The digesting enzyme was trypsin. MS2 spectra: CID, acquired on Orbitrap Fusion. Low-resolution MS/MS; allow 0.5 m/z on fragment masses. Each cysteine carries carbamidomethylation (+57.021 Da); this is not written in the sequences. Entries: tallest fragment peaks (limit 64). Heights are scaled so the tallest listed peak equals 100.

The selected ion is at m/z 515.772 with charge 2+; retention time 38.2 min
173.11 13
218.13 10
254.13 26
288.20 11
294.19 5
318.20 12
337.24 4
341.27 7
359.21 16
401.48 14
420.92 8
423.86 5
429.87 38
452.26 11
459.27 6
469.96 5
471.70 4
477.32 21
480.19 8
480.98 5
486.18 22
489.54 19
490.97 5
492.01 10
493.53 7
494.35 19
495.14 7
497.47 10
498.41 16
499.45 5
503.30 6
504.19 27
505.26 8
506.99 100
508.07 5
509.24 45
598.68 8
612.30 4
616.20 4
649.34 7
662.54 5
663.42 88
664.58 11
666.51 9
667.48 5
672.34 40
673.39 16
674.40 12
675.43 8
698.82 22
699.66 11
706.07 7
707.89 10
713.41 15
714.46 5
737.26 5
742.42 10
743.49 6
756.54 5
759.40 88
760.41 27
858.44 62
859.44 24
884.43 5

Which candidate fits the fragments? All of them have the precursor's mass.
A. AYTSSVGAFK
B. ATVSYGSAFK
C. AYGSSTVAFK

Answer: B
Totals of matched b and y ions: 5 for A, 13 for B and 5 for C.

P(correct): 99%
Peak identities:
  294.19 y2
  452.26 y4
  509.24 y5
  672.34 y6
  759.40 y7
  858.44 y8
  429.87 y8^2
  173.11 b2
  359.21 b4
  737.26 b8
  884.43 b9
  254.13 b3-H2O
  341.27 b4-H2O
  504.19 b5-H2O
  506.99 parent-H2O^2
  505.26 b5-H2O iso1
  673.39 y6 iso1
  760.41 y7 iso1
  859.44 y8 iso1